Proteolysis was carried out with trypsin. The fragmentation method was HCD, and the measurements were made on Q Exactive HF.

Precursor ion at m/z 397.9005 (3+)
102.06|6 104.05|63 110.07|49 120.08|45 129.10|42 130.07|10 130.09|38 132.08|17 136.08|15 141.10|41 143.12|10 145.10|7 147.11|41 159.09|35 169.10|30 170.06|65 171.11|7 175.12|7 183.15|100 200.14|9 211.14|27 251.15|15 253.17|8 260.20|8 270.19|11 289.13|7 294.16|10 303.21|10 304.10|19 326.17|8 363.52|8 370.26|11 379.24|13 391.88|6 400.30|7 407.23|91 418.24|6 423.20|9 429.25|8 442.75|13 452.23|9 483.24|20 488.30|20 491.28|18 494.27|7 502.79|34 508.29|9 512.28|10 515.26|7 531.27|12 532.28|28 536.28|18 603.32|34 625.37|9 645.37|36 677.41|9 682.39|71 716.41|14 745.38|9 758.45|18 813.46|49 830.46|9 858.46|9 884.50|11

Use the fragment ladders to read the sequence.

The precursor, m/z 397.9005 with charge state 3+, has neutral mass 1190.680 Da.

y ions: C-terminus first, starting mass water plus a proton (19.018):
y1 147.11: +128.09 = K
y2 303.21: +156.10 = R
y4 488.30: +185.09 = possibly A + N, or G + Q
y5 603.32: +115.02 = D
y6 716.41: +113.09 = L/I
y7 813.46: +97.05 = P
y8 884.50: +71.04 = A
Between the last y ion and the whole peptide (MH+): 307.19 = a stretch of undetermined residues

The b series is read from the N-terminus and starts from a proton (1.007):
b2 211.14: +210.13 = possibly L/I + P
b4 379.24: +168.10 = possibly A + P

Given the precursor mass, the b ion at 211.14 and the y ion at 884.50 break bonds that are 97.05 apart: P

Putting the steps together: {210.13}PAPLD{185.09}RK. This is not a full sequence. Leu and Ile weigh the same, so both are written L.

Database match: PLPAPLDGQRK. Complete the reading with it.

The gap of 210.13 is PL, calculated 210.137.
The gap of 185.09 is GQ, calculated 185.080.
The whole peptide comes to 1190.677 Da, against 1190.680 measured.

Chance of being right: 0.99
Peak labels: y1-18 (129.10), y1-17 (130.09), y1 (147.11), a2 (183.15), b2 (211.14), y2 (303.21), internal PLD (326.17), b4 (379.24), y7^2 (407.23), y8^2 (442.75), y4 (488.30), y9^2 (491.28), y5 (603.32), y6 (716.41), y7 (813.46), y8 (884.50)